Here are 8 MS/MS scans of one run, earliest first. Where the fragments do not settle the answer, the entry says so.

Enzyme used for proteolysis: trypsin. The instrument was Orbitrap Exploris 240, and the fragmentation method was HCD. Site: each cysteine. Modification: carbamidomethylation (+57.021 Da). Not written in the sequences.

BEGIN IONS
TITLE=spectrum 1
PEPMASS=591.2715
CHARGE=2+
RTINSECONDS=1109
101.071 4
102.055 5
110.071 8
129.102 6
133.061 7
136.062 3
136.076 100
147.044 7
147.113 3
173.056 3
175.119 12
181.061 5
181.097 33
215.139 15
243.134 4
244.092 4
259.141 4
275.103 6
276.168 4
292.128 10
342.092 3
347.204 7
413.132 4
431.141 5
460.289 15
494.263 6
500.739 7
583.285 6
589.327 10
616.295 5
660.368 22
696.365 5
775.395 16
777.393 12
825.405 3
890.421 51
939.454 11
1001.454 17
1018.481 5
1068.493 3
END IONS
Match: YQDDAELATR
Match probability: 99%
Bonds covered: 9 of 9; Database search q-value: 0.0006
Matched peaks:
* 101.071 = imm(Q)
* 102.055 = imm(E)
* 136.076 = imm(Y)
* 175.119 = y_1
* 215.139 = internal-EL-CO
* 243.134 = internal-EL
* 244.092 = internal-QD
* 259.141 = y_2-NH3
* 275.103 = b_2-NH3
* 276.168 = y_2
* 292.128 = b_2
* 347.204 = y_3
* 431.141 = internal-DDAE
* 460.289 = y_4
* 500.739 = y_9-H2O²⁺
* 589.327 = y_5
* 660.368 = y_6
* 775.395 = y_7
* 890.421 = y_8
* 1001.454 = y_9-NH3
* 1018.481 = y_9

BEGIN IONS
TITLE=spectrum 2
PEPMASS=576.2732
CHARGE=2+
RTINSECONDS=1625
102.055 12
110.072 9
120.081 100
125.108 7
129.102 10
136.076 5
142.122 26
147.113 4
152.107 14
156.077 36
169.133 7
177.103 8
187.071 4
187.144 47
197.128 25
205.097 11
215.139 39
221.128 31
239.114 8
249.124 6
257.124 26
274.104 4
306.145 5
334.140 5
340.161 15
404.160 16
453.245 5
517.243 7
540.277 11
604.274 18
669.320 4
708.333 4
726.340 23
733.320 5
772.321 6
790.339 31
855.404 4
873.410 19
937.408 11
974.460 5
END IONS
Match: LTFGESLM[Oxidation]TH
Match probability: 99%
Bonds covered: 8 of 9; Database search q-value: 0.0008
Matched peaks:
* 102.055 = imm(E)
* 110.072 = imm(H)
* 120.081 = imm(F)
* 156.077 = y_1
* 177.103 = internal-FG-CO
* 187.071 = internal-GE
* 187.144 = a_2
* 197.128 = b_2-H2O
* 205.097 = internal-FG
* 215.139 = b_2
* 221.128 = internal-TF-CO
* 239.114 = y_2-H2O
* 249.124 = internal-TF
* 257.124 = y_2
* 274.104 = internal-GES
* 306.145 = internal-TFG
* 334.140 = internal-FGE
* 340.161 = y_3-CH4SO
* 404.160 = y_3
* 453.245 = y_4-CH4SO
* 517.243 = y_4
* 540.277 = y_5-CH4SO
* 604.274 = y_5
* 669.320 = y_6-CH4SO
* 726.340 = y_7-CH4SO
* 733.320 = y_6
* 772.321 = y_7-H2O
* 790.339 = y_7
* 873.410 = y_8-CH4SO
* 937.408 = y_8
* 974.460 = y_9-CH4SO

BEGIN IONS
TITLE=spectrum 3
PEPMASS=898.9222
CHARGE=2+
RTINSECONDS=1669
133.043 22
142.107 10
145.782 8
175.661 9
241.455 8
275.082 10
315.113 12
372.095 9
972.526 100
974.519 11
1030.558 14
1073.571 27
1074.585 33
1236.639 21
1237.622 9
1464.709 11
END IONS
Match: ATCNNYTPQFQLRPS
Match probability: 90%
Bonds covered: 4 of 14; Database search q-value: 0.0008
Matched peaks:
* 133.043 = imm(C(cam))
* 275.082 = internal-CN
* 315.113 = b_3-H2O
* 972.526 = y_8
* 1073.571 = y_9
* 1236.639 = y_10
* 1464.709 = y_12

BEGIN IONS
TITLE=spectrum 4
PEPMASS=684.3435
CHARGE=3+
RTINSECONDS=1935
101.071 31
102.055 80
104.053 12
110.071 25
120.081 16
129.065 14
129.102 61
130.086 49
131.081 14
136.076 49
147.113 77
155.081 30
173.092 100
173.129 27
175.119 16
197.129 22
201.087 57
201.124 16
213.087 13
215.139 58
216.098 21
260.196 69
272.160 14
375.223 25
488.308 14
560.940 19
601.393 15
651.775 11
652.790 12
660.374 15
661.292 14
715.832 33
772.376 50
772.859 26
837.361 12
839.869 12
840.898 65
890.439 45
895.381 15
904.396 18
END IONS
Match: SAIVHLINYQDDAELATR with a sodium ion in place of a proton (+21.982 Da) (unlocalised)
Match probability: 35%
Matched peaks:
* 101.071 = imm(Q)
* 102.055 = imm(E)
* 110.071 = imm(H)
* 131.081 = a_2
* 136.076 = imm(Y)
* 175.119 = y_1
* 272.160 = b_3
* 660.374 = y_6
* 715.832 = y_12²⁺
* 772.376 = y_13²⁺
* 840.898 = y_14²⁺
* 890.439 = y_15²⁺
* 895.381 = y_8-NH3

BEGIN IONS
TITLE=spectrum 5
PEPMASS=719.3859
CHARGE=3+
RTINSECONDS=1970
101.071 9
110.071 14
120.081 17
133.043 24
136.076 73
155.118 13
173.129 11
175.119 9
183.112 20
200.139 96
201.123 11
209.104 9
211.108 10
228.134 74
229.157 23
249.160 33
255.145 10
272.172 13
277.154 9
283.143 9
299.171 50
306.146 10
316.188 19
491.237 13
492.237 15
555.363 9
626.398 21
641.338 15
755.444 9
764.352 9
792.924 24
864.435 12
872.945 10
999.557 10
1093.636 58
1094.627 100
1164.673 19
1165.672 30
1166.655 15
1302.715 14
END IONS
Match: NLALCPANHAPLQ[Deamidated]EAAVIPR
Match probability: 35%
Other candidates: NLALCPAN[Deamidated]HAPLQEAAVIPR (prob. 30%); NLALCPANHAPLQEAAVIPR at M+1 (prob. 15%)
Matched peaks for the leading candidate:
* 110.071 = imm(H)
* 133.043 = imm(C(cam))
* 175.119 = y_1
* 200.139 = a_2
* 209.104 = internal-HA
* 211.108 = b_2-NH3
* 228.134 = b_2
* 255.145 = y_2-NH3
* 272.172 = y_2
* 283.143 = internal-PAN
* 299.171 = b_3
* 491.237 = internal-PANHA
* 555.363 = y_5
* 626.398 = y_6
* 755.444 = y_7
* 792.924 = y_15²⁺
* 864.435 = y_16-NH3²⁺
* 872.945 = y_16²⁺
* 1094.627 = y_10
* 1165.672 = y_11
* 1302.715 = y_12

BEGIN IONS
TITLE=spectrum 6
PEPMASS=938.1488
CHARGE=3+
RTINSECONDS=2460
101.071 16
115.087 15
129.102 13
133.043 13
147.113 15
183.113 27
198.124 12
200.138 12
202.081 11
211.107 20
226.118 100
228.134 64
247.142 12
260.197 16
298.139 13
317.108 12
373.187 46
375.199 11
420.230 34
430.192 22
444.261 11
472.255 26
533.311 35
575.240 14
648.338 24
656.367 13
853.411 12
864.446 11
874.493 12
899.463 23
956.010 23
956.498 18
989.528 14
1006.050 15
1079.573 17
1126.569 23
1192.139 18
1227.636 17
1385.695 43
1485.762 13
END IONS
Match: LNSDPQFVLAQNVGTTHDLLDICLK at M+1
Match probability: 70%
Other candidates: LNSDPQFVLAQ[Deamidated]NVGTTHDLLDICLK (prob. 5%)
Deamidation and a 13C precursor both add about 1 Da.
Matched peaks for the leading candidate:
* 101.071 = imm(Q)
* 129.102 = y_1-H2O
* 133.043 = imm(C(cam))
* 147.113 = y_1
* 198.124 = internal-PQ-CO
* 200.138 = a_2
* 202.081 = internal-NS
* 211.107 = b_2-NH3
* 226.118 = internal-PQ
* 228.134 = b_2
* 247.142 = internal-FV
* 260.197 = y_2
* 298.139 = b_3-NH3
* 317.108 = internal-NSD
* 373.187 = internal-PQF
* 420.230 = y_3
* 430.192 = b_4
* 472.255 = internal-PQFV
* 533.311 = y_4
* 648.338 = y_5
* 874.493 = y_7
* 899.463 = y_16²⁺
* 956.010 = y_17²⁺
* 989.528 = y_8
* 1227.636 = y_10
* 1385.695 = y_12

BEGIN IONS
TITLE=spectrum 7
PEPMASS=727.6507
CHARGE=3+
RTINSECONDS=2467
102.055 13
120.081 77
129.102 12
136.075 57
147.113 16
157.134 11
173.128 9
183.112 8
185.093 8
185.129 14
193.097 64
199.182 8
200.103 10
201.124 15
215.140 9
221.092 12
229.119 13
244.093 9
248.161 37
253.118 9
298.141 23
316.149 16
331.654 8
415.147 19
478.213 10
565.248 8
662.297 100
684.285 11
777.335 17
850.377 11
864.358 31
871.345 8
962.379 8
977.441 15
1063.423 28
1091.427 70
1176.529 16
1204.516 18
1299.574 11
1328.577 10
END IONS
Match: GYFNEELSEILSDPSDDTK with a sodium ion in place of a proton (+21.982 Da); the site is not settled
Match probability: 90%
Matched peaks:
* 102.055 = imm(E)
* 120.081 = imm(F)
* 129.102 = y_1-H2O
* 136.075 = imm(Y)
* 147.113 = y_1
* 173.128 = internal-LS-CO
* 183.112 = internal-LS-H2O
* 185.093 = internal-PS
* 193.097 = a_2
* 201.124 = internal-LS
* 221.092 = b_2
* 244.093 = internal-NE
* 248.161 = y_2
* 298.141 = internal-LSD-H2O
* 316.149 = internal-LSD
* 331.654 = y_6²⁺
* 415.147 = internal-DPSD
* 478.213 = y_4
* 565.248 = y_5
* 662.297 = y_6
* 777.335 = y_7
* 850.377 = y_15²⁺
* 864.358 = y_8
* 977.441 = y_9
* 1091.427 = b_9
* 1204.516 = b_10
* 1299.574 = b_11-H2O
* 1328.577 = y_12

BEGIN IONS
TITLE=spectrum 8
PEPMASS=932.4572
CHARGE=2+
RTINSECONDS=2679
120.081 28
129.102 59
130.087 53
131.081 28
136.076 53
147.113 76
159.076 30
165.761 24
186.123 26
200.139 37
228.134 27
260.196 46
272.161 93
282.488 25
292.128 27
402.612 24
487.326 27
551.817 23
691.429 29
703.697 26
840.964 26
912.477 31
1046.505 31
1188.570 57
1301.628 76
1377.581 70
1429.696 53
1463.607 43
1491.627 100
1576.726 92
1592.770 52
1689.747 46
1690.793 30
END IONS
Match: SAIYQLEEEYENLLK and a sodium ion in place of a proton (+21.982 Da), position not fixed by the fragments
Match probability: 90%
Matched peaks:
* 129.102 = y_1-H2O
* 130.087 = y_1-NH3
* 131.081 = a_2
* 136.076 = imm(Y)
* 147.113 = y_1
* 159.076 = b_2
* 200.139 = internal-NL-CO
* 228.134 = internal-NL
* 260.196 = y_2
* 272.161 = b_3
* 292.128 = internal-YQ
* 487.326 = y_4
* 1301.628 = y_10
* 1377.581 = b_11
* 1429.696 = y_11
* 1491.627 = b_12
* 1592.770 = y_12